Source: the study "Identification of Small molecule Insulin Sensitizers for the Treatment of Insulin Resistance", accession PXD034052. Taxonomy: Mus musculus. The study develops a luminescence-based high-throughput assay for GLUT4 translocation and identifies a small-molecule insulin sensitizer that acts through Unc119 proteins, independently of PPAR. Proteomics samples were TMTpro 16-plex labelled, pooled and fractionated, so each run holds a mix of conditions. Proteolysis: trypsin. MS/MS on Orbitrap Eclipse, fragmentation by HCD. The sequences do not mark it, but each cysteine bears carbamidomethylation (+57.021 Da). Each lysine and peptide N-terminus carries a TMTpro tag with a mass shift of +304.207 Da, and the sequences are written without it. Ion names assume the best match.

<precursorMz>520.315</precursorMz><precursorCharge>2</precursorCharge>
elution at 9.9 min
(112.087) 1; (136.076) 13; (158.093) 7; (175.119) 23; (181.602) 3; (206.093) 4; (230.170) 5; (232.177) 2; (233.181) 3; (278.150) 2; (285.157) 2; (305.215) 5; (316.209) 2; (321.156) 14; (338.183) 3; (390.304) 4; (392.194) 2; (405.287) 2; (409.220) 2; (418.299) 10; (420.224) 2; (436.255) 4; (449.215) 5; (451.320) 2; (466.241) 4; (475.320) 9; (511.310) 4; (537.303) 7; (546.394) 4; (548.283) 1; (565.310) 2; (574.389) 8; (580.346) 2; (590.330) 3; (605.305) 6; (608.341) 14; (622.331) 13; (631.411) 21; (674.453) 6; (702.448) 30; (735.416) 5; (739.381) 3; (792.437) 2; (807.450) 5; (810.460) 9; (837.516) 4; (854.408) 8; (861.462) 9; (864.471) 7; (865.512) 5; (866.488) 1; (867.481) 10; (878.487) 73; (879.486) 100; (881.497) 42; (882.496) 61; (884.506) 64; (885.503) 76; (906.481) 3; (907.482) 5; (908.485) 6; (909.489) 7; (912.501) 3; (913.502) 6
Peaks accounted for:
y1 +R 175.119
y2 +Y 338.183
y3 +A 409.220
y4 +G 466.241
y5 +V 565.310
y6 +G 622.331
b1 +L 418.299
b2 +G 475.320
b3 +V 574.389
b4 +G 631.411
b5 +A 702.448
b6 +Y 865.512
y1-NH3 158.093
y2-NH3 321.156
y3-NH3 392.194
y4-NH3 449.215
y5-NH3 548.283
y6-NH3 605.305
a1 390.304
a3 546.394
a5 674.453
a6 837.516
precursor-H2O(2+) 511.310
int. GVGA 285.157
imm R-NH3 112.087
imm Y 136.076
cleaved tag 305.215
Assignment: LGVGAYR
Posterior probability: 99%
PTMs: only the fixed ones | Calculated mass: 1038.6147 Da | Matched intensity: 27% | Backbone bonds with an ion: 6 of 6 | Residues whose order the peaks leave open: none